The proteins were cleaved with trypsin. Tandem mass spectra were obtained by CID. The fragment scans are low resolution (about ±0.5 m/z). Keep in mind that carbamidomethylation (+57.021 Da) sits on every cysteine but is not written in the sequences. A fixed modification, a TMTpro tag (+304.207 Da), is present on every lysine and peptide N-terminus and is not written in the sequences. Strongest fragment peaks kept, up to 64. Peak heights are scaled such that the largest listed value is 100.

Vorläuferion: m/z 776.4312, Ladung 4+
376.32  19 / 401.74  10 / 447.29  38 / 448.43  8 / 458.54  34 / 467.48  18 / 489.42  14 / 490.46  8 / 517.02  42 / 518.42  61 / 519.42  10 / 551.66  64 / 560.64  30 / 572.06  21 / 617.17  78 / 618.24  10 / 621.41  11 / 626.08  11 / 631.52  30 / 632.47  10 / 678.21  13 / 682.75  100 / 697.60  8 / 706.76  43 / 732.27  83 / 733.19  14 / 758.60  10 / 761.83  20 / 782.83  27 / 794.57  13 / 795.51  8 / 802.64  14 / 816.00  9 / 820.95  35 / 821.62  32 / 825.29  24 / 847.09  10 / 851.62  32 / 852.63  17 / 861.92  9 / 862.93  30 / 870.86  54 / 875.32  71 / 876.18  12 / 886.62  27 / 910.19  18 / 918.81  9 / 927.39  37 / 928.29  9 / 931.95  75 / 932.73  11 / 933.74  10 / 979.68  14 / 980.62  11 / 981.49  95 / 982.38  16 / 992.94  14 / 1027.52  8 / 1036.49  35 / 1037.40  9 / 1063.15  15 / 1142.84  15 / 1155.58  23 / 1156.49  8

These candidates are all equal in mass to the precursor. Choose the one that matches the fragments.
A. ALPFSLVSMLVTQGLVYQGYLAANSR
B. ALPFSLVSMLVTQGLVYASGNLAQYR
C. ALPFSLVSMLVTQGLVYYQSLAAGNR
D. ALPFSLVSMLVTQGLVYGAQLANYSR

A; ALPFSLVSMLVTQGLVYQGYLAANSR.

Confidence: 0.99
Annotation:
- y_3, 376.32
- y_4, 447.29
- y_4 isotope, 448.43
- b_2, 489.42
- y_5, 518.42
- y_5 isotope, 519.42
- y_10++, 572.06
- y_11++, 621.41
- y_6, 631.52
- y_6 isotope, 632.47
- y_12++, 678.21
- y_13-H2O++, 697.60
- y_13++, 706.76
- y_7, 794.57
- y_7 isotope, 795.51
- b_5-H2O, 802.64
- y_15++, 820.95
- y_8, 851.62
- y_8 isotope, 852.63
- y_16++, 870.86
- b_14++, 875.32
- y_17++, 927.39
- b_15++, 931.95
- y_9, 979.68
- y_9 isotope, 980.62
- b_16++, 981.49
- y_18++, 992.94
- y_19++, 1036.49
- b_19++, 1155.58